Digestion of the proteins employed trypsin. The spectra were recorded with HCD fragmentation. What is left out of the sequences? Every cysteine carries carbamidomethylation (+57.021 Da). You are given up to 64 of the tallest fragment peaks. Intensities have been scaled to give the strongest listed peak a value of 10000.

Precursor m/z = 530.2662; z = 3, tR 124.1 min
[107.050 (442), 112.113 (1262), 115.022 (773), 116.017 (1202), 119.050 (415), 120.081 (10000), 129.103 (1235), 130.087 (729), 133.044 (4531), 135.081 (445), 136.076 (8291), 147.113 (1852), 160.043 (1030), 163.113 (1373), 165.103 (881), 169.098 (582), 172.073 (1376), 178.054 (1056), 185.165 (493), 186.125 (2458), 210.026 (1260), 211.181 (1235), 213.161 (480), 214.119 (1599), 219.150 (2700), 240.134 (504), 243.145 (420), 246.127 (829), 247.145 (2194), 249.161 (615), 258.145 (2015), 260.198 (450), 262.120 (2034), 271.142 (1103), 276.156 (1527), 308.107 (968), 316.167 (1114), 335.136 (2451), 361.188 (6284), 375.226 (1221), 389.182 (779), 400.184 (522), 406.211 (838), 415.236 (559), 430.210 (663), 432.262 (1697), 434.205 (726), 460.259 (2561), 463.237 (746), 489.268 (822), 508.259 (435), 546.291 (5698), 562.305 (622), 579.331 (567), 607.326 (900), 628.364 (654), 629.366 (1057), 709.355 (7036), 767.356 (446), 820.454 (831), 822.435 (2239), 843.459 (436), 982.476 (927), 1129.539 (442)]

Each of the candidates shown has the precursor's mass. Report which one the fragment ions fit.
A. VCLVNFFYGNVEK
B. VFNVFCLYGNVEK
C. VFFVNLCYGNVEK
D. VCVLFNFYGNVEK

Selected: B, VFNVFCLYGNVEK.

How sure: 99%
Annotated peaks:
120.081	imm. F
136.076	imm. Y
709.355	y6
361.188	b3
546.291	y5
133.044	imm. C(cam)
219.150	a2
460.259	b4
186.125	internal NV-28
335.136	internal YGN
822.435	y7
247.145	b2
262.120	internal FN
258.145	y2-18
147.113	y1
432.262	a4
214.119	internal NV
276.156	y2
172.073	internal GN
129.103	y1-18
375.226	y3
271.142	internal GNV
308.107	internal FC
982.476	y8
607.326	b5
489.268	y4
130.087	y1-17
434.205	internal YGNV
579.331	a5
400.184	internal GNVE
767.356	b6
1129.539	y9
508.259	internal FNVF